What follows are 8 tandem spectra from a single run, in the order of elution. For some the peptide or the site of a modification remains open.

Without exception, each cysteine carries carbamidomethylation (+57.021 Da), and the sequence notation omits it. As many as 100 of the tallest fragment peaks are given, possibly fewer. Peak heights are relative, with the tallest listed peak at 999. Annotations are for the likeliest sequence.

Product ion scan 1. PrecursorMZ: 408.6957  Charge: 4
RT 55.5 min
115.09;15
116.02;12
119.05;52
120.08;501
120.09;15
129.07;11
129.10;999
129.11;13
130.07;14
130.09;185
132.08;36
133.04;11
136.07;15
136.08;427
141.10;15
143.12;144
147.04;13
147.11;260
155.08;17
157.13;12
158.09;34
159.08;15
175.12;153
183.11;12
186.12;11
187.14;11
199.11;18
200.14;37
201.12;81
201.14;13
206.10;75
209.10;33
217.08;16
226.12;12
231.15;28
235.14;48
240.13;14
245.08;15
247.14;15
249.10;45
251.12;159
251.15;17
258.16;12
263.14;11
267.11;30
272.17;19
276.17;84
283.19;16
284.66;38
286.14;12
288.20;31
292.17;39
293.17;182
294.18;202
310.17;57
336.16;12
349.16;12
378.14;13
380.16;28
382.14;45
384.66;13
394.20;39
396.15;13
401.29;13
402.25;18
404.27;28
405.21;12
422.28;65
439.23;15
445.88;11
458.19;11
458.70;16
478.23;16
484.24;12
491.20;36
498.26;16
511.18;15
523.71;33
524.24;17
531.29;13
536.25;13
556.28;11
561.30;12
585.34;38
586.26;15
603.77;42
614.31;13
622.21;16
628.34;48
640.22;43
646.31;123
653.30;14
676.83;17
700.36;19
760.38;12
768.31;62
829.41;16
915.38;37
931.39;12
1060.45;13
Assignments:
y(1): 147.11
y(2): 294.18
y(3): 422.28
y(4): 585.34
y(4)++: 293.17
y(5): 700.36
y(6): 829.41
y(10)++: 676.83
b(7): 931.39
b(8)++: 523.71
y(1)-H2O: 129.10
y(1)-NH3: 130.09
y(2)-H2O: 276.17
y(3)-H2O: 404.27
y(4)-NH3++: 284.66
a(2): 251.12
a(3): 380.16
int. HED: 382.14
int. YKF: 439.23
imm. F: 120.08
imm. Y: 136.08
Putative IDs:
1) MFEEKHEDYKFK selected as M+1, 99%

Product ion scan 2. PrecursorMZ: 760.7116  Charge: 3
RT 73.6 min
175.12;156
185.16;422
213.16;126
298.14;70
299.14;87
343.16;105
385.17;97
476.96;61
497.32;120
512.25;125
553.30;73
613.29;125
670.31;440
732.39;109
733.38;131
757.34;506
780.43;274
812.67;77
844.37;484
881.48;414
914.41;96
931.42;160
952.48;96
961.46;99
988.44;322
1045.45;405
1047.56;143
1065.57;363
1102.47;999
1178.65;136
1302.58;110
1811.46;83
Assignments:
y(1): 175.12
y(4): 512.25
y(5): 613.29
y(6): 670.31
y(7): 757.34
y(8): 844.37
y(9): 931.42
y(10): 988.44
y(11): 1045.45
y(12): 1102.47
y(14): 1302.58
b(2): 213.16
b(4): 497.32
b(7): 780.43
b(8): 881.48
b(10): 1065.57
b(11): 1178.65
y(20)-H2O++: 961.46
b(10)-H2O: 1047.56
a(2): 185.16
Putative IDs:
1) IVQRPGETPSLGGGSSSGTSSYR, 99%

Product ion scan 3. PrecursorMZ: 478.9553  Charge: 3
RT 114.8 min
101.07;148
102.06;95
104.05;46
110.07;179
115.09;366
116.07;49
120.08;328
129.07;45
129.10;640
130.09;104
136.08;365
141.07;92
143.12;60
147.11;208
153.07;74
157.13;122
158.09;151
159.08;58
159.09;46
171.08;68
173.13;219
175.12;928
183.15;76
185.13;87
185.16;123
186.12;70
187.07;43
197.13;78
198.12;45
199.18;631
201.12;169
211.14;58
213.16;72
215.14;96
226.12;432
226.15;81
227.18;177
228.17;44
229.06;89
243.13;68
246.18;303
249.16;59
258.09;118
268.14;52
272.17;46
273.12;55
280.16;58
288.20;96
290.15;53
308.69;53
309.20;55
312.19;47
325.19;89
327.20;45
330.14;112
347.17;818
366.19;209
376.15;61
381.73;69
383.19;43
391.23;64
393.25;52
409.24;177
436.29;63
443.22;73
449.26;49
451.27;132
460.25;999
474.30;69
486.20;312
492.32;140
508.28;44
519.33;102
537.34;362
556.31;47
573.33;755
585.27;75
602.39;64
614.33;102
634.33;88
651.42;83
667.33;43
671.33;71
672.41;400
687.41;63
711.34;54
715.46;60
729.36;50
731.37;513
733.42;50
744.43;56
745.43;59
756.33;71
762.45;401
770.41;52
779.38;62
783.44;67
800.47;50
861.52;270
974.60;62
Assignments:
y(1): 175.12
y(2): 290.15
y(3): 347.17
y(4): 460.25
y(5): 573.33
y(6): 672.41
y(8)++: 449.26
b(2): 226.15
b(4): 436.29
b(5): 537.34
b(7): 762.45
b(7)++: 381.73
b(8): 861.52
b(9): 974.60
y(1)-NH3: 158.09
y(2)-NH3: 273.12
y(3)-NH3: 330.14
y(4)-NH3: 443.22
y(5)-NH3: 556.31
y(7)-NH3: 783.44
b(5)-H2O: 519.33
b(6)-H2O++: 308.69
b(7)-NH3: 745.43
int. PIT: 312.19
int. PQV: 325.19
int. PPIT: 409.24
imm. Q: 101.07
b(6)-H2O++ 13C: 309.20
Putative IDs:
1) KPPITPQVLLGDR selected as M+1, 99%

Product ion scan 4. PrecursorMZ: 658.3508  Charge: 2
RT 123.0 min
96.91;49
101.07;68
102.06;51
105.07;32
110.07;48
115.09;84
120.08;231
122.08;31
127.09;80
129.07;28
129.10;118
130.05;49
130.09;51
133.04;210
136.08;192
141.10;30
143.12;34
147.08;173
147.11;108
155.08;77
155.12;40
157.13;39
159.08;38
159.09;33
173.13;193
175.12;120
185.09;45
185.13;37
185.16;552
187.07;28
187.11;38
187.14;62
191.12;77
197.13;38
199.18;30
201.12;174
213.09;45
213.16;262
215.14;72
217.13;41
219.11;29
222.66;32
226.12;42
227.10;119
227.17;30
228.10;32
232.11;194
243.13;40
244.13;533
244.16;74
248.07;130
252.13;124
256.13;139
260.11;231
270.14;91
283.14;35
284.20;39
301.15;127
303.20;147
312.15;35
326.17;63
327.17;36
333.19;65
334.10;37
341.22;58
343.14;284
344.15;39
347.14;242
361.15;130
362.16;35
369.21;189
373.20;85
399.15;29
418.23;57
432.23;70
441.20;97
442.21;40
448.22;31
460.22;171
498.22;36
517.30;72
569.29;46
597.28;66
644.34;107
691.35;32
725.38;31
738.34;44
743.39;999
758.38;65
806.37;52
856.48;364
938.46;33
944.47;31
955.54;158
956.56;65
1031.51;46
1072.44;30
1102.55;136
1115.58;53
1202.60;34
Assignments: -
Putative IDs: unidentified

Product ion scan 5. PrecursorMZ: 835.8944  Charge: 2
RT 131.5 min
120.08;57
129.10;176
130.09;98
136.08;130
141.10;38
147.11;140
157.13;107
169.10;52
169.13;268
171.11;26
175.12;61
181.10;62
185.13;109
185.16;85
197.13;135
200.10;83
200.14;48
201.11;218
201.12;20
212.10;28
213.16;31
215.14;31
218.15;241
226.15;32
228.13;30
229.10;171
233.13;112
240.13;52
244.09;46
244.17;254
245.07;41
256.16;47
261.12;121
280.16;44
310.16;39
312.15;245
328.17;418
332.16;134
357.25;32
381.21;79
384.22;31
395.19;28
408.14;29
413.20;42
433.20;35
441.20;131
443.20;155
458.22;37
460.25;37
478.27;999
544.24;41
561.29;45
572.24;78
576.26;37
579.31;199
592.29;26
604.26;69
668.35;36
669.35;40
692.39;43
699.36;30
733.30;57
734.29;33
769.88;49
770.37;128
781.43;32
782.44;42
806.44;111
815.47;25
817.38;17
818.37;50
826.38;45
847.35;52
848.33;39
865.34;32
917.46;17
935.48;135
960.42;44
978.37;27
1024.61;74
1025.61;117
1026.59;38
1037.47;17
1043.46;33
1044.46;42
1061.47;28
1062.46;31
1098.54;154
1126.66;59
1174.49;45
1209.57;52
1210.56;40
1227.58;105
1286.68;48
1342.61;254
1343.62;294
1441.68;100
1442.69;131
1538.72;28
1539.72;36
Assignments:
y(1): 147.11
y(2): 218.15
y(3): 381.21
y(4): 478.27
y(5): 579.31
y(6): 692.39
y(7): 806.44
y(8): 935.48
y(9): 1098.54
y(10): 1227.58
y(11): 1342.61
y(12): 1441.68
y(13)++: 769.88
b(2): 229.10
b(3): 328.17
b(4): 443.20
b(5): 572.24
b(8): 978.37
y(1)-H2O: 129.10
y(1)-NH3: 130.09
y(2)-H2O: 200.14
y(2)-NH3: 201.12
y(4)-H2O: 460.25
y(8)-H2O: 917.46
y(10)-H2O: 1209.57
y(10)-NH3: 1210.56
b(3)-H2O: 310.16
b(10)-H2O: 1174.49
a(2): 201.11
prec-H2O++: 826.38
int. PV-CO: 169.13
int. PV: 197.13
int. LT: 215.14
int. NL: 228.13
int. PY-CO: 233.13
int. EN: 244.09
int. DE: 245.07
int. PY: 261.12
int. PVD: 312.15
int. PYA: 332.16
int. DEY: 408.14
int. PVDE: 441.20
int. PVDEY: 604.26
int. PVDEYE: 733.30
imm. Y: 136.08
y(13)++ 13C: 770.37
y(11) 13C: 1343.62
y(12) 13C: 1442.69
Putative IDs:
1) MPVDEYENLTPYAK selected as M+1, 99%

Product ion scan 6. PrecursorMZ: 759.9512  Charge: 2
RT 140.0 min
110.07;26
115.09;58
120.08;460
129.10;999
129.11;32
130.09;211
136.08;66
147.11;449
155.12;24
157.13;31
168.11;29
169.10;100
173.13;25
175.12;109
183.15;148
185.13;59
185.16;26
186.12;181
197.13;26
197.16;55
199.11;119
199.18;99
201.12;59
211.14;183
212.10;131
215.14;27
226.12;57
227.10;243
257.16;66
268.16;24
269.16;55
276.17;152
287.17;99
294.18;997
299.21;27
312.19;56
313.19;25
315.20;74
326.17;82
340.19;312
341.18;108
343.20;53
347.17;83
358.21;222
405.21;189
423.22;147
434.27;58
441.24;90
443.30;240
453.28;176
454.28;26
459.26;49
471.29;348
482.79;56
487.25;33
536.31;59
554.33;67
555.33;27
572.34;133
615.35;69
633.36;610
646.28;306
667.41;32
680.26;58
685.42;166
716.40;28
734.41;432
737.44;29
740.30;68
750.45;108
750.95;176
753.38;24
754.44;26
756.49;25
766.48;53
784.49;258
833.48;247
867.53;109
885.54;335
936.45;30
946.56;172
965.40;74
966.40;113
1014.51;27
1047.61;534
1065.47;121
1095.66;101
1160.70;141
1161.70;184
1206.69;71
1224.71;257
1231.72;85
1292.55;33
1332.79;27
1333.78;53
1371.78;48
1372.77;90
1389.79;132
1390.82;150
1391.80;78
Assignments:
y(1): 147.11
y(2): 294.18
y(3): 423.22
y(4): 536.31
y(5): 633.36
y(6): 734.41
y(7): 833.48
y(8): 946.56
y(9): 1047.61
y(10): 1160.70
y(11): 1231.72
y(13): 1389.79
b(2): 186.12
b(3): 287.17
b(4): 358.21
b(5): 471.29
b(6): 572.34
b(7): 685.42
b(8): 784.49
b(9): 885.54
b(12): 1224.71
b(13): 1371.78
y(1)-H2O: 129.10
y(1)-NH3: 130.09
y(2)-H2O: 276.17
y(3)-H2O: 405.21
y(5)-H2O: 615.35
y(6)-H2O: 716.40
y(13)-NH3: 1372.77
b(2)-H2O: 168.11
b(2)-NH3: 169.10
b(3)-H2O: 269.16
b(4)-NH3: 341.18
b(5)-H2O: 453.28
b(6)-H2O: 554.33
b(7)-H2O: 667.41
b(8)-H2O: 766.48
b(9)-H2O: 867.53
b(9)-H2O++: 434.27
b(10)-H2O++: 482.79
b(12)-H2O: 1206.69
a(5): 443.30
prec-H2O++: 750.45
int. AI-CO: 157.13
int. VT-CO: 173.13
int. PL-CO: 183.15
int. AI: 185.13
int. IT-H2O: 197.13
int. TP: 199.11
int. VT: 201.12
int. PL: 211.14
int. IT: 215.14
int. TPL: 312.19
int. PLE: 340.19
int. GTAI: 343.20
int. TPLE: 441.24
int. PLEF: 487.25
imm. F: 120.08
prec-H2O++ 13C: 750.95
y(10) 13C: 1161.70
Putative IDs:
1) KGTAITLVTPLEFK selected as M+1, 99%

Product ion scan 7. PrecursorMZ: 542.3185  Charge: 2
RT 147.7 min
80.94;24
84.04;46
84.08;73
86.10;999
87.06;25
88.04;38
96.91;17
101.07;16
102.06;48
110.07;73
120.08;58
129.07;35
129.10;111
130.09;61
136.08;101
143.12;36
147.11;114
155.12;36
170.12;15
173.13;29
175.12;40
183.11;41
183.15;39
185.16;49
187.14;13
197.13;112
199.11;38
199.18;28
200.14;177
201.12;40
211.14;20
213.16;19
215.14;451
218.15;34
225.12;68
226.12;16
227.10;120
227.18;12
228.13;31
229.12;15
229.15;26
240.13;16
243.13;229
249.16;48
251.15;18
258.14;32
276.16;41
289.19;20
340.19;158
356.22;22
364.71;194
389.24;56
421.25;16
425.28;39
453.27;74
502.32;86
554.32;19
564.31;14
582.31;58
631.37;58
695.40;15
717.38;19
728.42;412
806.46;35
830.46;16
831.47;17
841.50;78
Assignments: -
Putative IDs: unknown

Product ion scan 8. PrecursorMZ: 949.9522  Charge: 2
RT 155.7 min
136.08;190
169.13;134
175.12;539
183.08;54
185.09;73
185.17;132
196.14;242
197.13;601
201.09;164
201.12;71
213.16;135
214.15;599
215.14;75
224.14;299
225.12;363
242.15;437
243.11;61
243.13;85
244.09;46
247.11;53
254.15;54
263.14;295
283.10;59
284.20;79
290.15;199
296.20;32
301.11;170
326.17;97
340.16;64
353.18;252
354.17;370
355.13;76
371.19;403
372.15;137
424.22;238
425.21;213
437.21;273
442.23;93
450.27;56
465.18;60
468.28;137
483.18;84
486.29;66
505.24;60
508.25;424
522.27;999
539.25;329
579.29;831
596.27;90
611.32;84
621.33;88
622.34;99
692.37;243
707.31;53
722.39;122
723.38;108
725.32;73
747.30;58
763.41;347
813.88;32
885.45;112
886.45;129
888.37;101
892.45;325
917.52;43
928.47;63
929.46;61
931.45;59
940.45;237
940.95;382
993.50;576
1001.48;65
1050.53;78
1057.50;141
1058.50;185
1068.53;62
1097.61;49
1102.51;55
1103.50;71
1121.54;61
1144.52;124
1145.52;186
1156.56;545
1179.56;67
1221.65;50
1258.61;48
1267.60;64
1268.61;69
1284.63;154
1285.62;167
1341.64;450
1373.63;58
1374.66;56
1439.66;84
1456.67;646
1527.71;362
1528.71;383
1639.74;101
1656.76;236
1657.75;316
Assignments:
y(1): 175.12
y(2): 290.15
y(3): 437.21
y(4): 508.25
y(5): 579.29
y(6): 692.37
y(7): 763.41
y(8): 892.45
y(9): 993.50
y(10): 1156.56
y(11): 1284.63
y(12): 1341.64
y(13): 1456.67
y(14): 1527.71
y(15): 1656.76
b(2): 242.15
b(3): 371.19
b(4): 442.23
y(11)-NH3: 1267.60
y(15)-NH3: 1639.74
b(2)-H2O: 224.14
b(2)-NH3: 225.12
b(3)-H2O: 353.18
b(3)-NH3: 354.17
b(4)-H2O: 424.22
b(4)-NH3: 425.21
b(5)-H2O: 539.25
b(6)-H2O: 596.27
b(8)-NH3: 888.37
b(13)-NH3: 1373.63
a(2): 214.15
prec-H2O++: 940.45
int. EA-H2O: 183.08
int. EA: 201.09
int. LE-CO: 215.14
int. LE: 243.13
int. AN(deam)G: 244.09
int. N(deam)GQ: 301.11
int. AN(deam)GQ: 372.15
imm. Y: 136.08
prec-H2O++ 13C: 940.95
y(11)-NH3 13C: 1268.61
y(11) 13C: 1285.62
y(14) 13C: 1528.71
y(15) 13C: 1657.75
Putative IDs:
1) QLEAN(deam)GQYTEAIAAFDR selected as M+1, 90%

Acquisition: Sample details: organism: cyanobacterial consortium (Candidatus Phormidium alkaliphilum with heterotrophic bacteria); material: cell pellet; treatment: 13C-bicarbonate (2% 13C); setting: stirred photobioreactor, 16:8 h light:dark. enzyme=trypsin. Instrument = Q Exactive; fragmentation = HCD.